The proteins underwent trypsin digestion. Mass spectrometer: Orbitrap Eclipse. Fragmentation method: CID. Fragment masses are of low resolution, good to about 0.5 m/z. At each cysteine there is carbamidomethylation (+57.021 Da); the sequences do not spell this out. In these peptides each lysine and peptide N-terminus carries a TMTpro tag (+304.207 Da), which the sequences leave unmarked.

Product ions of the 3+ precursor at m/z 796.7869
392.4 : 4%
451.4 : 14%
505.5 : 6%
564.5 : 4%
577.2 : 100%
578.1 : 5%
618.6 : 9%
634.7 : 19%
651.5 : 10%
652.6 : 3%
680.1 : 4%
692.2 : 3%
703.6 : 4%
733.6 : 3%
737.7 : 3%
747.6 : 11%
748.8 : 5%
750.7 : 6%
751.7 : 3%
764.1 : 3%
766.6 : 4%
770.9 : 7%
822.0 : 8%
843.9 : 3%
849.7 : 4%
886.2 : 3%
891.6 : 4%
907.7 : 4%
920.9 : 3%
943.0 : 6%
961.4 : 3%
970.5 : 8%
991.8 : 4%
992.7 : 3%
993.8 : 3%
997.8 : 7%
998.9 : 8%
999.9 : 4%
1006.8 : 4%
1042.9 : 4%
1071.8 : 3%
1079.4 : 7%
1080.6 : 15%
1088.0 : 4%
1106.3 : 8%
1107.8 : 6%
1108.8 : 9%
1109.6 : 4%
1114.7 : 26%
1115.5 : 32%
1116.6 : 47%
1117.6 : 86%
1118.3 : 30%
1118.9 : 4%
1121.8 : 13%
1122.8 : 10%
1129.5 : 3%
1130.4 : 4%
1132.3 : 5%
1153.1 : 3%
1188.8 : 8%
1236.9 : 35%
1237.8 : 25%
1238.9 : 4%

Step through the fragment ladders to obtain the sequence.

Since the precursor at m/z 796.7869 has charge 3+, its neutral mass is 2387.339 Da.

y series, read from the C-terminus, starting from water plus a proton (19.018):
y1 451.4: +432.4 = K(+304.21)
y2 564.5: +113.1 = L/I
y3 651.5: +87.0 = S
y4 750.7: +99.2 = V
y5 849.7: +99.0 = V
Remaining mass between the last y ion and MH+: 1538.6 = an unread stretch

b-ion series, N-terminus onward, starting at 1.007 (a proton):
b1 392.4: +391.4 = S with the terminal +304.21
b2 505.5: +113.1 = L/I
b3 618.6: +113.1 = L/I
b4 747.6: +129.0 = E
b5 907.7: +160.1 = C(+57.02)
b6 1006.8: +99.1 = V
b7 1121.8: +115.0 = D
b8 1236.9: +115.1 = D

The complement of y 849.7 lies 302.8 from b 1236.9: a gap that fits F + R, or M(+15.99) + R (order open)

That gives SLLECVDD(302.8 Da)VVSLK; these steps do not settle the rest. Each L may be isoleucine.

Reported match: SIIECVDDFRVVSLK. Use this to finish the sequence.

302.8 = FR (calculated 303.170)
Peptide mass: 2387.338 Da (calculated).

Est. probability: 0.99
Identified fragments:
577.2 → y7 2+
1236.9 → b8
1237.8 → b8 isotope
634.7 → y8 2+
451.4 → y1
1121.8 → b7
747.6 → b4
1122.8 → b7 isotope
651.5 → y3
618.6 → b3
998.9 → y14 2+
750.7 → y4
505.5 → b2
1006.8 → b6
392.4 → b1
907.7 → b5
564.5 → y2
849.7 → y5
751.7 → y4 isotope
886.2 → y12 2+
652.6 → y3 isotope